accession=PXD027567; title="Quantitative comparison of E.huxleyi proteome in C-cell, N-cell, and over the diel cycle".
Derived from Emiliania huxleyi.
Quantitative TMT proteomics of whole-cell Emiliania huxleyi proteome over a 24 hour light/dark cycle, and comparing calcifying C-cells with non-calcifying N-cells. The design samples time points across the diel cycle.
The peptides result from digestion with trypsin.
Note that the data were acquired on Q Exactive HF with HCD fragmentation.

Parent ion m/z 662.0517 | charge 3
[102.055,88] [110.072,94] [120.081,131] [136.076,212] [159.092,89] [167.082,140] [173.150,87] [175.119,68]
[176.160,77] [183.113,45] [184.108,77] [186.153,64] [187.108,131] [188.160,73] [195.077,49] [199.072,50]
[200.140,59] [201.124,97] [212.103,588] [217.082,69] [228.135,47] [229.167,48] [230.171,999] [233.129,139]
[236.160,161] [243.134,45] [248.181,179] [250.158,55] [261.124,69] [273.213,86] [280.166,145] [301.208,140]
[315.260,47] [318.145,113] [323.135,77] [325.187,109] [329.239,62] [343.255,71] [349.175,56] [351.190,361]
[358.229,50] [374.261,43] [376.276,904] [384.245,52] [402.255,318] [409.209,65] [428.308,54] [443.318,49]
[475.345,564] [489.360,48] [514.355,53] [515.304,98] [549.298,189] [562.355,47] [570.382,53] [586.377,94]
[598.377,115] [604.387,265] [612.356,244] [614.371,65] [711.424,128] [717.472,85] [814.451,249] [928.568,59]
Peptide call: [TMT6plex]-ATPVTDIEPNLEVK[TMT6plex]
Probability: 0.99
Lower-ranked matches: none found
Modifications: a TMT 6/10/11-plex tag on the N-terminus and a TMT 6/10/11-plex tag on K14
Chemical formula: C83[13C]8H152N18[15N]2O28
Calculated mass: 1983.1294 Da
Intensity explained: 46%
Bonds covered: 9 of 13
Protein's organism: Emiliania huxleyi
Precursor neutral mass: 1983.133 Da
Specificity: one end was not made by the enzyme
Interpreted peaks: y1 at 376.276; y2 at 475.345; y3 at 604.387; y4 at 717.472; y6 at 928.568; b1 at 301.208; b2 at 402.255; b4 at 598.377; b6 at 814.451; y3-H2O at 586.377; b2-H2O at 384.245; a1 at 273.213; a2 at 374.261; a4 at 570.382; internal PNL at 325.187; imm. E at 102.055; intact tag at 230.171